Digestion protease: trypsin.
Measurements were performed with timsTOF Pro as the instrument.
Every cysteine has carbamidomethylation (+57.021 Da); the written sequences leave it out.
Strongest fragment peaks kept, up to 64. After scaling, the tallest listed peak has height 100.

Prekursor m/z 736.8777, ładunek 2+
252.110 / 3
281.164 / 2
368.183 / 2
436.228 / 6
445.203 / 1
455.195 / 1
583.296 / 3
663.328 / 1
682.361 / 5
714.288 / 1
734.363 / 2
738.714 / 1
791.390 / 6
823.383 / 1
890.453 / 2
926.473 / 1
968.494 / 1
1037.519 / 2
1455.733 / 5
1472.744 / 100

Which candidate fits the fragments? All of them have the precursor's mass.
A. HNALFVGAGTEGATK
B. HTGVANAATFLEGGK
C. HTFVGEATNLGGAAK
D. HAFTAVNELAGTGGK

Candidate A.

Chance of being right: 0.99
Interpreted peaks:
| m/z | ion |
|---|---|
| 252.110 | b(2)+ |
| 436.228 | b(4)+ |
| 583.296 | b(5)+ |
| 663.328 | y(7)+ |
| 682.361 | b(6)+ |
| 734.363 | y(8)+ |
| 791.390 | y(9)+ |
| 890.453 | y(10)+ |
| 968.494 | b(10)+ |
| 1037.519 | y(11)+ |
| 1472.744 | precursor+ |